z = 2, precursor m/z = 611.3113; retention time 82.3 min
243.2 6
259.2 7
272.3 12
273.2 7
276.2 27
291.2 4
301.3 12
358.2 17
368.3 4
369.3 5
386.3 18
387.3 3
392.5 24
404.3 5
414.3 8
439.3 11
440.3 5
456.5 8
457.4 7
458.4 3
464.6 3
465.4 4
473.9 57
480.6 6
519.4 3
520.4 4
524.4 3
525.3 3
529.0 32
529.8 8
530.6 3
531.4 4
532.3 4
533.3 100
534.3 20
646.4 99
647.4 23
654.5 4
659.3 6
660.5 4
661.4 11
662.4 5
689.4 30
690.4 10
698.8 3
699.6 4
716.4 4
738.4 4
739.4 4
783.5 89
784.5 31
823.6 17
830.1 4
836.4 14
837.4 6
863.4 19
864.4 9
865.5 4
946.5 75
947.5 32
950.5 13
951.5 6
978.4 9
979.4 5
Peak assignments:
272.3 → y2+
386.3 → y3+
533.3 → y4+
646.4 → y5+
783.5 → y6+
392.5 → y6++
946.5 → y7+
473.9 → y7++
276.2 → b2+
439.3 → b3+
689.4 → b5+
836.4 → b6+
950.5 → b7+
368.3 → y3-H2O+
369.3 → y3-NH3+
259.2 → b2-NH3+
661.4 → a5+
387.3 → y3+ isotope
534.3 → y4+ isotope
647.4 → y5+ isotope
690.4 → b5+ isotope
784.5 → y6+ isotope
837.4 → b6+ isotope
947.5 → y7+ isotope
951.5 → b7+ isotope
Rank 1: FQYHLFNPR, very strong
PTMs: none
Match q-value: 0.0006
Protein: N-acetyltransferase domain-containing protein (Bd2465, Q6MKD4)
Protein's organism: Bdellovibrio bacteriovorus
Order taken from the database: F1-Q2, P8-R9

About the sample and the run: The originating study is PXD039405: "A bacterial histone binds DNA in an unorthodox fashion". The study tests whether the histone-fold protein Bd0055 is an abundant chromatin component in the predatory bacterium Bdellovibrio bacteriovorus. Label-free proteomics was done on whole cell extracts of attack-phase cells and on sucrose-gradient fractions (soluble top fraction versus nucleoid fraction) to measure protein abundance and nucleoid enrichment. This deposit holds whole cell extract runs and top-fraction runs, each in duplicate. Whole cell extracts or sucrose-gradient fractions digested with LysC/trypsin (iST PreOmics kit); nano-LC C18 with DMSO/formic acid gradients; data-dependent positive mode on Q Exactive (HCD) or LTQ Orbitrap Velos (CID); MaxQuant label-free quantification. Experimental condition: organism: Bdellovibrio bacteriovorus; material: cells; extract: sucrose gradient top fraction (soluble cytosolic proteins); method: LTQ Orbitrap Velos, CID, 120 min stepped gradient. Digest: trypsin. Acquired with CID fragmentation. Fragment tolerance: 0.5 m/z.